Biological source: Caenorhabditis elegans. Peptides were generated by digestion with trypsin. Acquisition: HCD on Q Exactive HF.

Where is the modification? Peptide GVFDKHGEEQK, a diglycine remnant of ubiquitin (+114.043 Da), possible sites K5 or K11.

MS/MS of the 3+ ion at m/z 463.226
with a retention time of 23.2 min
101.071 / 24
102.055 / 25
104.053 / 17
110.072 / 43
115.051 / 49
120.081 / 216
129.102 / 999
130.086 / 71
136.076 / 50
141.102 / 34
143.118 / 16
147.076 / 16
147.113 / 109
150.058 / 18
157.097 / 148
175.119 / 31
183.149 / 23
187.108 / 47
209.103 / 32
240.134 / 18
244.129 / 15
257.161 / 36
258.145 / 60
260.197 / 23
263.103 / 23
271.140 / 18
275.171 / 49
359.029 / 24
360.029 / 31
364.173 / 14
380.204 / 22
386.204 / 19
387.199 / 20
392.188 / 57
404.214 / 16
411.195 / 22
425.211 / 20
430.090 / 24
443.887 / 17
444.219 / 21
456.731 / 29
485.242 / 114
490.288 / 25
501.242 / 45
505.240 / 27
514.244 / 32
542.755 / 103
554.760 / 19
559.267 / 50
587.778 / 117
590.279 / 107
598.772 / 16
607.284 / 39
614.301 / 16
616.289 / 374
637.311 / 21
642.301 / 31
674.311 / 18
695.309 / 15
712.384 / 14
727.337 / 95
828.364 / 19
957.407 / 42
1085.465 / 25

The peptide is GVFDK[GG]HGEEQK, with the modification on K5. y1 at 147.113, y5 at 590.279 and y6 at 727.337: consistent with K5, not with K11.

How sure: confident
Assigned peaks:
147.113  y1
275.171  y2
404.214  y3
590.279  y5
727.337  y6
364.173  y6(2+)
485.242  y7(2+)
542.755  y8(2+)
616.289  y9(2+)
411.195  y9(3+)
444.219  y10(3+)
157.097  b2
130.086  y1-17
257.161  y2-18
258.145  y2-17
386.204  y3-18
607.284  y9-18(2+)
129.102  a2
263.103  internal-FD
380.204  internal-K[GG]H
505.240  internal-FDK[GG]
642.301  internal-FDK[GG]H
101.071  imm Q
102.055  imm E
110.072  imm H
120.081  imm F